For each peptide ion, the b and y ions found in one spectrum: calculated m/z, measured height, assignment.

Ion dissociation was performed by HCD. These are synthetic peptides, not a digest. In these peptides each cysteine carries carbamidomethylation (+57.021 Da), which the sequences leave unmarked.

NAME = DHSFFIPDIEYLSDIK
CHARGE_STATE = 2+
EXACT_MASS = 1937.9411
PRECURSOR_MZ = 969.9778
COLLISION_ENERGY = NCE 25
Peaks
147.113: 0.04 "y1"
253.093: 0.52 "b2"
260.197: 0.10 "y2"
340.125: 0.23 "b3"
375.224: 0.02 "y3"
462.256: 0.06 "y4"
487.194: 0.19 "b4"
536.759: 0.01 "b9 2+"
575.340: 0.03 "y5"
596.808: 0.01 "y10 2+"
601.280: 0.01 "b10 2+"
634.262: 0.45 "b5"
682.812: 0.01 "b11 2+"
738.403: 0.05 "y6"
739.354: 0.01 "b12 2+"
747.346: 0.75 "b6"
840.383: 0.01 "b14 2+"
844.399: 0.01 "b7"
867.446: 0.04 "y7"
912.464: 0.05 "y15 2+"
959.426: 0.02 "b8"
980.530: 0.05 "y8"
1072.510: 0.02 "b9"
1095.557: 0.02 "y9"
1192.610: 1.00 "y10"
1201.552: 0.03 "b10"
1305.694: 0.21 "y11"
1364.616: 0.01 "b11"
1452.762: 0.17 "y12"
1477.700: 0.01 "b12"
1564.732: 0.01 "b13"
1599.830: 0.10 "y13"
1679.759: 0.03 "b14"
1686.863: 0.15 "y14"
1792.843: 0.01 "b15"

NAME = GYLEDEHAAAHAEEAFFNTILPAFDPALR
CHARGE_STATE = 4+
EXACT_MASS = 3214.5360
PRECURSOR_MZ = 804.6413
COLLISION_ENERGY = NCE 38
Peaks
175.119: 0.11 "y1"
221.092: 0.06 "b2"
228.650: 0.01 "y4 2+"
288.203: 0.01 "y2"
334.176: 0.04 "b3"
359.240: 0.01 "y3"
443.743: 0.17 "y8 2+"
456.293: 1.00 "y4"
463.219: 0.01 "b4"
500.285: 0.03 "y9 2+"
532.230: 0.01 "b15 3+"
571.320: 0.04 "y5"
578.246: 0.01 "b5"
597.762: 0.04 "b11 2+"
633.281: 0.04 "b12 2+"
697.802: 0.07 "b13 2+"
701.973: 0.01 "b19 3+"
707.288: 0.01 "b6"
718.388: 0.11 "y6"
762.323: 0.19 "b14 2+"
789.425: 0.09 "y7"
797.842: 0.39 "b15 2+"
844.347: 0.02 "b7"
871.376: 0.17 "b16 2+"
886.478: 0.59 "y8"
915.384: 0.04 "b8"
944.910: 0.06 "b17 2+"
986.421: 0.02 "b9"
999.562: 0.09 "y9"
1001.932: 0.05 "b18 2+"
1052.456: 0.02 "b19 2+"
1057.458: 0.04 "b10"
1112.646: 0.01 "y10"
1194.517: 0.03 "b11"
1265.555: 0.01 "b12"
1380.632: 0.01 "b25 2+"
1394.597: 0.01 "b13"
1523.640: 0.01 "b14"
1594.677: 0.02 "b15"
1741.745: 0.01 "b16"

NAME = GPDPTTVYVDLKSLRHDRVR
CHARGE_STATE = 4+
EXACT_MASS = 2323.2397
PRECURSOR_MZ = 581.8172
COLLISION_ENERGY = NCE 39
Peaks
155.081: 0.55 "b2"
175.119: 1.00 "y1"
270.108: 0.36 "b3"
274.187: 0.08 "y2"
427.262: 0.14 "y10 3+"
430.288: 0.16 "y3"
465.604: 0.04 "y11 3+"
498.627: 0.03 "y12 3+"
519.799: 0.05 "y8 2+"
545.315: 0.03 "y4"
548.298: 0.03 "b15 3+"
552.981: 0.08 "y13 3+"
583.847: 0.06 "y9 2+"
586.004: 0.02 "y14 3+"
619.687: 0.03 "y15 3+"
640.389: 0.20 "y10 2+"
653.369: 0.03 "y16 3+"
697.902: 0.14 "y11 2+"
743.893: 0.02 "b14 2+"
747.437: 0.15 "y12 2+"
756.413: 0.11 "y19 3+"
828.968: 0.22 "y13 2+"
878.502: 0.10 "y14 2+"
929.026: 0.09 "y15 2+"
979.550: 0.15 "y16 2+"

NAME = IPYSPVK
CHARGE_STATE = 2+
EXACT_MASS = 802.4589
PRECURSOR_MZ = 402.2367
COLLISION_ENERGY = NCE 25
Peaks
147.113: 0.03 "y1"
211.144: 0.03 "b2"
246.181: 0.01 "y2"
297.168: 0.01 "y5 2+"
343.234: 0.06 "y3"
345.695: 1.00 "y6 2+"
374.207: 0.01 "b3"
430.266: 0.07 "y4"
461.239: 0.01 "b4"
558.292: 0.01 "b5"
593.329: 0.16 "y5"
657.361: 0.01 "b6"
690.382: 0.51 "y6"

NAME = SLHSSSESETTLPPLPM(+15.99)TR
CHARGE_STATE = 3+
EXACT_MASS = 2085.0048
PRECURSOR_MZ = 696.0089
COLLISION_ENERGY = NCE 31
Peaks
175.119: 0.02 "y1"
201.123: 0.03 "b2"
338.182: 0.06 "b3"
365.699: 0.09 "y6 2+"
414.226: 0.71 "y7 2+"
472.701: 0.03 "b9 2+"
520.255: 0.10 "y4"
728.321: 0.10 "b7"
730.392: 0.23 "y6"
815.353: 0.07 "b8"
827.444: 1.00 "y7"
944.396: 0.10 "b9"
1146.491: 0.10 "b11"
1259.575: 0.04 "b12"

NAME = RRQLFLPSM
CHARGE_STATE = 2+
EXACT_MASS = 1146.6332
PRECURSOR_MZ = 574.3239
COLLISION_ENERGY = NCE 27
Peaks
237.090: 0.16 "y2"
334.143: 1.00 "y3"
351.214: 0.12 "b5 2+"
407.756: 0.47 "b6 2+"
447.227: 0.18 "y4"
456.282: 0.14 "b7 2+"
499.798: 0.23 "b8 2+"
814.505: 0.25 "b6"